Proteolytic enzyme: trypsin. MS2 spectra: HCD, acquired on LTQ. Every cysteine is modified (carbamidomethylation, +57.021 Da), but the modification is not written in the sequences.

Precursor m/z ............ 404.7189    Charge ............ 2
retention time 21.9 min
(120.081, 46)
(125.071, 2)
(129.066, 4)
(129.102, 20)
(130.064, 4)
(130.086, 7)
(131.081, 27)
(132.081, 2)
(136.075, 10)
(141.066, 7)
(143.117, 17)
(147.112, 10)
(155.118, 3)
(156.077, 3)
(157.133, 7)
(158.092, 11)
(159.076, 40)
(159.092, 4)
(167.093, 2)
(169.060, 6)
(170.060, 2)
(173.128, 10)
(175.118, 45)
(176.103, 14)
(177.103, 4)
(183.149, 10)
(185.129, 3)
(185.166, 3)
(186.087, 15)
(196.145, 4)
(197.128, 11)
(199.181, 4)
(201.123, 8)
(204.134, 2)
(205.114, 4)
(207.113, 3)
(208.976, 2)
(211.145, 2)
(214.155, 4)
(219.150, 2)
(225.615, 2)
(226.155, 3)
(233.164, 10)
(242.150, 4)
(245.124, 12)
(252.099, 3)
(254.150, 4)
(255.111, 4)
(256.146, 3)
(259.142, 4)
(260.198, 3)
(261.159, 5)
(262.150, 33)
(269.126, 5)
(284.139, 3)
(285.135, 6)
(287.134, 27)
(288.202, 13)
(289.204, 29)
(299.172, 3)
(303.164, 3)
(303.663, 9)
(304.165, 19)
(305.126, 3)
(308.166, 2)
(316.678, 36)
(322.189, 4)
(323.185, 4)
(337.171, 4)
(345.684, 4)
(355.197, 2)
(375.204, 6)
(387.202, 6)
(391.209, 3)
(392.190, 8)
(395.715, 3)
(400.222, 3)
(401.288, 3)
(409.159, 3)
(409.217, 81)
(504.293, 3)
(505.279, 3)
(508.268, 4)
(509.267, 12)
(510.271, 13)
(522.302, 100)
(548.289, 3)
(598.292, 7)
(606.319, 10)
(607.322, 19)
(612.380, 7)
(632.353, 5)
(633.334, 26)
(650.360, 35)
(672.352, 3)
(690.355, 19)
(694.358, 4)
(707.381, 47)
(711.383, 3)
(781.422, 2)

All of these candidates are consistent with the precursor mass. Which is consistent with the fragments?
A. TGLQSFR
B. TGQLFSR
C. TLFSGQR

Final answer: B, TGQLFSR.

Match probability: 99%
Fragment matches: y1 = 175.12, y2 = 262.15, y3 = 409.22, y4 = 522.30, y5 = 650.36, y6 = 707.38, b2 = 159.08, b3 = 287.13, b4 = 400.22, y1-NH3 = 158.09, y2-NH3 = 245.12, y3-H2O = 391.21, y3-NH3 = 392.19, y4-H2O = 504.29, y4-NH3 = 505.28, y5-H2O = 632.35, y5-NH3 = 633.33, y5-H2O^2+ = 316.68, y6-NH3 = 690.36, y6-NH3^2+ = 345.68, b2-H2O = 141.07, b3-H2O = 269.13, a2 = 131.08, a3 = 259.14, parent-H2O^2+ = 395.72, internal-GQ = 186.09, internal-QL-CO = 214.16, internal-LF-CO = 233.16, internal-QL = 242.15, internal-LF = 261.16, internal-GQL = 299.17, F immonium = 120.08